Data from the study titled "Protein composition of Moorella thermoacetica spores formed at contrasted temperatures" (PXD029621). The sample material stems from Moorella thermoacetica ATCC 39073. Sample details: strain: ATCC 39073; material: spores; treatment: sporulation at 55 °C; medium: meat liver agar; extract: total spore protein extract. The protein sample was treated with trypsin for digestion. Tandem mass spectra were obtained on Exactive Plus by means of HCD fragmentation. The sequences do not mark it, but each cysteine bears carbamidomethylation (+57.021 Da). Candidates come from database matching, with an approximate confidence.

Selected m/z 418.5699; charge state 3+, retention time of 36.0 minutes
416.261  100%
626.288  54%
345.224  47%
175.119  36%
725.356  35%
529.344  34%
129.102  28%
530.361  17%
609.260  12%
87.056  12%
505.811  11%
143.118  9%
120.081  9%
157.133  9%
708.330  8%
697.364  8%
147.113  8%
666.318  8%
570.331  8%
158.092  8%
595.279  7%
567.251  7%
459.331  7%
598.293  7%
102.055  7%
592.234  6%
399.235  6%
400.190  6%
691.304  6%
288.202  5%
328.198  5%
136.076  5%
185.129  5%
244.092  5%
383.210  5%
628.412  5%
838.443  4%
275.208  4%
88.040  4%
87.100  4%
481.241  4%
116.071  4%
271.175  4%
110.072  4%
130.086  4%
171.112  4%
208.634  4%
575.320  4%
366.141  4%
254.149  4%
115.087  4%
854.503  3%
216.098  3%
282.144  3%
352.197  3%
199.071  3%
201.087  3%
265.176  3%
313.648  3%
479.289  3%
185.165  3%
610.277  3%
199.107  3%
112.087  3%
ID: NERPEVLAGIR
Match confidence: confident, 99%
Could also be: n/a
Chemical formula: C53H92N18O17
Precursor error: -0.7 ppm
Intensity explained: 72%
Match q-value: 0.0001
Peak identities:
416.261  100% (y4)
626.288  54% (b5)
345.224  47% (y3)
175.119  36% (y1)
725.356  35% (b6)
529.344  34% (y5)
129.102  28% (?)
530.361  17% (?)
609.260  12% (b5-NH3)
87.056  12% (a1)
505.811  11% (y9++)
143.118  9% (internal GI-CO)
120.081  9% (?)
157.133  9% (internal LA-CO)
708.330  8% (b6-NH3)
697.364  8% (a6)
147.113  8% (?)
666.318  8% (?)
570.331  8% (y10++)
158.092  8% (y1-NH3)
595.279  7% (?)
567.251  7% (?)
459.331  7% (?)
598.293  7% (a5)
102.055  7% (imm. E)
592.234  6% (?)
399.235  6% (y4-NH3)
400.190  6% (b3)
691.304  6% (?)
288.202  5% (y2)
328.198  5% (y3-NH3)
136.076  5% (?)
185.129  5% (internal LA)
244.092  5% (b2)
383.210  5% (?)
628.412  5% (y6)
838.443  4% (b7)
275.208  4% (?)
88.040  4% (?)
87.100  4% (?)
481.241  4% (?)
116.071  4% (?)
271.175  4% (y2-NH3)
110.072  4% (?)
130.086  4% (?)
171.112  4% (internal GI)
208.634  4% (y4++)
575.320  4% (?)
366.141  4% (?)
254.149  4% (?)
115.087  4% (?)
854.503  3% (y8)
216.098  3% (a2)
282.144  3% (?)
352.197  3% (?)
199.071  3% (?)
201.087  3% (?)
265.176  3% (y5++)
313.648  3% (b5++)
479.289  3% (?)
185.165  3% (?)
610.277  3% (?)
199.107  3% (?)
112.087  3% (imm. R-NH3)